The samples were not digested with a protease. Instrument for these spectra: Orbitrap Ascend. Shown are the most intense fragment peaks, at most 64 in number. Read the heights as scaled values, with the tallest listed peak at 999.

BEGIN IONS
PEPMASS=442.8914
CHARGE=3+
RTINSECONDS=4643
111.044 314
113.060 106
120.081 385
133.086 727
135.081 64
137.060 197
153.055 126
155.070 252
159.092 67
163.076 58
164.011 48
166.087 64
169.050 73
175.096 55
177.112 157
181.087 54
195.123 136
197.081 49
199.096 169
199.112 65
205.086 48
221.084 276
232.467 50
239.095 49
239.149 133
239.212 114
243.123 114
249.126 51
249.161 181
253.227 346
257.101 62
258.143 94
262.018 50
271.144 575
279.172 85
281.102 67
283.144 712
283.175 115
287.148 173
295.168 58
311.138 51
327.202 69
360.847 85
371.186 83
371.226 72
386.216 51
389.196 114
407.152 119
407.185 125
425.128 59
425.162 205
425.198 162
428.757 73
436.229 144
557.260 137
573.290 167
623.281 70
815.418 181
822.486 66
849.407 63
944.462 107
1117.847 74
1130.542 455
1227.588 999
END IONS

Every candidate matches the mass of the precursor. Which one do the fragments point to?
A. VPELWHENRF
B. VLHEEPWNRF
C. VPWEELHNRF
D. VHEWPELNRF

C
Totals of matched b and y ions: 5 for A, 3 for B, 8 for C and 3 for D.

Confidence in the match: secure, 99%
Marked peaks:
mz,ion
120.08,imm F
159.09,imm W
166.09,y1
287.15,y4(2+)
436.23,y3
557.26,y8-NH3(2+)
573.29,y4
623.28,b5-H2O
815.42,y6
944.46,y7
1130.54,y8
1227.59,y9